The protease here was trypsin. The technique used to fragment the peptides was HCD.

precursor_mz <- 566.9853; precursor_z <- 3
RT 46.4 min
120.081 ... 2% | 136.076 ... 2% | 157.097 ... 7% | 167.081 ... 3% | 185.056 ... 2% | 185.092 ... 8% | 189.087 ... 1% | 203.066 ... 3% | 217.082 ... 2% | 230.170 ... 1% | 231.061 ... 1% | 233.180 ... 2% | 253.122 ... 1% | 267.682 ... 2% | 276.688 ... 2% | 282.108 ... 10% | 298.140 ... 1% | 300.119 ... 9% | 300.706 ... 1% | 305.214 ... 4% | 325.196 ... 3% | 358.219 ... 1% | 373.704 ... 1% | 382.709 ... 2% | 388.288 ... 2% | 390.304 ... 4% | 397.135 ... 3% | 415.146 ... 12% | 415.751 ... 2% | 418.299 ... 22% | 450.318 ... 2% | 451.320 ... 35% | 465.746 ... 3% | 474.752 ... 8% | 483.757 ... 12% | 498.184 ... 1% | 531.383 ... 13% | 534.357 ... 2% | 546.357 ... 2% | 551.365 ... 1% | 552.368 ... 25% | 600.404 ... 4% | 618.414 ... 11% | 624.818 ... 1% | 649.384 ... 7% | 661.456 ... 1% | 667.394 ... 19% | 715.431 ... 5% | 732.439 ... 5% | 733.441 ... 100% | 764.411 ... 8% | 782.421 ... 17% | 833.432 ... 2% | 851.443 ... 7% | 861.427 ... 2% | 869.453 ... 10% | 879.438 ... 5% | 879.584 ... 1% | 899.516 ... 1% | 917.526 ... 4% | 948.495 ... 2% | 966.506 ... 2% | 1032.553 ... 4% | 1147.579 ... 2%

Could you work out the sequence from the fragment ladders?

With m/z 566.9853 and charge 3+, the precursor has a neutral mass of 1697.934 Da.

y fragments, read from the C-terminus, starting with one water and one proton (19.018):
y1 451.320: +432.302 = K(+304.21)
y2 552.368: +101.048 = T
y3 667.394: +115.026 = D
y4 782.421: +115.027 = D
y5 869.453: +87.032 = S
y6 966.506: +97.053 = P
What is left from the last y ion to MH+: 732.44 = unidentified residues

Stepping through the b ions from the N-terminus, beginning from a proton (1.007):
b1 418.299: +417.292 = L/I with the terminal +304.21
b2 531.383: +113.084 = L/I
b3 618.414: +87.031 = S
b4 733.441: +115.027 = D
b6 917.526: +184.085 = a mass that would fit P + S
b7 1032.553: +115.027 = D
b8 1147.579: +115.026 = D
Subtracting water and the last b ion from MH+: 533.35 = a mass that would fit K(+304.21) + T

Match = (+304.21)-ILSDPSDDTK(+304.21), mass (calc.) = 1697.933 Da. The ladders do not distinguish L from I.

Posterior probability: 0.99
Annotation: b4 (733.441), y1 (451.320), y2 (552.368), b1 (418.299), y3 (667.394), y4 (782.421), b2 (531.383), internal DPSD (415.146), y6++ (483.757), b3 (618.414), y5 (869.453), internal SDP-H2O (282.108), internal SDP (300.119), y6-H2O++ (474.752), internal PS (185.092), y4-H2O (764.411), y3-H2O (649.384), y5-H2O (851.443), internal PS-CO (157.097), b4-H2O (715.431), b6 (917.526), intact tag (305.214), a1 (390.304), b3-H2O (600.404), b7 (1032.553), internal SD (203.066), internal PS-H2O (167.081), y3-H2O++ (325.196), y6-H2O (948.495), y2++ (276.688), b8 (1147.579), y4-H2O++ (382.709), y2-H2O (534.357), y6 (966.506), internal SD-H2O (185.056), internal DT (217.082), y2-H2O++ (267.682), internal DD (231.061), internal DT-CO (189.087), b6-H2O (899.516)